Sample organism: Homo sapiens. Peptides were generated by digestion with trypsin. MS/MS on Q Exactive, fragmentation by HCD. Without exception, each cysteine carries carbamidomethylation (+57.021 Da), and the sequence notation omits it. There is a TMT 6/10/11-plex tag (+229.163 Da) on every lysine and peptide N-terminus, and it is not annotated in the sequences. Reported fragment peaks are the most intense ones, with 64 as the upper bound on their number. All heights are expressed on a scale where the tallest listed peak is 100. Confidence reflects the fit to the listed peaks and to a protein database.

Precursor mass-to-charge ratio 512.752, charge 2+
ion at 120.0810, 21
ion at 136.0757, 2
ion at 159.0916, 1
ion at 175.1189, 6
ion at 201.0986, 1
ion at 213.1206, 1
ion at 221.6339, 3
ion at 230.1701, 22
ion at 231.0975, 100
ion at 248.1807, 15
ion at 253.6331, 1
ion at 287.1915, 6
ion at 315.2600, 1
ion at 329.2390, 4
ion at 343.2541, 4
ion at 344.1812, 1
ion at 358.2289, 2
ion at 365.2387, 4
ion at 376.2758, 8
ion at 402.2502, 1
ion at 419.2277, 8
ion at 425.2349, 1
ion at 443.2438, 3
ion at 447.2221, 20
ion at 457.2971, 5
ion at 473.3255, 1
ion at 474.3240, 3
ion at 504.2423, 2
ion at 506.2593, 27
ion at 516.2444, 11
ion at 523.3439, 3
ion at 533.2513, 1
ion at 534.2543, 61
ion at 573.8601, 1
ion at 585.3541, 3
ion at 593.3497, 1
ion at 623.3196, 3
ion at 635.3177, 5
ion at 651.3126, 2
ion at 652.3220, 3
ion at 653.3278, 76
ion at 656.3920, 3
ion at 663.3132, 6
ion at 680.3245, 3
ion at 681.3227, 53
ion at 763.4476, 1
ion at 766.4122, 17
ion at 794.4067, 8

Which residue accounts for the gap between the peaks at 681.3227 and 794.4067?
Subtraction gives 113.0840, which matches the residue mass of leucine or isoleucine (L/I) (113.0841).

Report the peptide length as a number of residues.
Residues: 7.

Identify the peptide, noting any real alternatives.
GCSFLPD
Estimated confidence: fairly confident

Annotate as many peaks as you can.
  231.10 y2+ +PD
  344.18 y3+ +L
  287.19 b1+ +G
  447.22 b2+ +C
  534.25 b3+ +S
  681.32 b4+ +F
  794.41 b5+ +L
  516.24 b3-H2O+
  663.31 b4-H2O+
  419.23 a2+
  506.26 a3+
  653.33 a4+
  766.41 a5+
  504.24 p-NH3++
  120.08 imm(F)
  230.17 intact tag

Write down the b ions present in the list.
b1, b2, b3, b4 and b5.